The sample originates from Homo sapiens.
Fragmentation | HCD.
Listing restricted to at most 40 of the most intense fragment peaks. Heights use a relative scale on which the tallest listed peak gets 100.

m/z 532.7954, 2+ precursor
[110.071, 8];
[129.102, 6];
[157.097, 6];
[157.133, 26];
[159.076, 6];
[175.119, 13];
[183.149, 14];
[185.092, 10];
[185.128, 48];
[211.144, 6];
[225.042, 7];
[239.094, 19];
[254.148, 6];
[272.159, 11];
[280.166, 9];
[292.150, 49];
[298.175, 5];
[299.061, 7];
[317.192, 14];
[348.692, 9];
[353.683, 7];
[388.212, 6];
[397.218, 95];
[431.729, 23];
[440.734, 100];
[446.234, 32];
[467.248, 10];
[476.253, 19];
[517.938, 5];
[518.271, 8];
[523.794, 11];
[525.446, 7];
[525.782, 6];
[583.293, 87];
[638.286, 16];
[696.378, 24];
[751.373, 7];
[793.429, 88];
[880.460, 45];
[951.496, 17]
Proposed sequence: LASPIHEAAR [0.99]
Modifications: none; Molecular formula: C46H77N15O14; Theoretical neutral mass: 1063.5774 Da; Matched intensity: 89%; Organism: Homo sapiens; Stretches of unproven order: none
Fragment annotation:
mz,ion
440.73,y8(2+)
397.22,y7(2+)
793.43,y7
583.29,y5
292.15,y5(2+)
185.13,b2
880.46,y8
446.23,y4
157.13,a2
696.38,y6
431.73,y8-H2O(2+)
476.25,y9(2+)
951.50,y9
183.15,PI-CO internal
317.19,y3
175.12,y1
272.16,b3
523.79,precursor-H2O(2+)
467.25,y9-H2O(2+)
185.09,SP internal
280.17,SPI-H2O internal
348.69,y6(2+)
110.07,imm(H)
254.15,b3-H2O
157.10,SP-CO internal
211.14,PI internal
388.21,y7-H2O(2+)
159.08,AS internal
298.18,SPI internal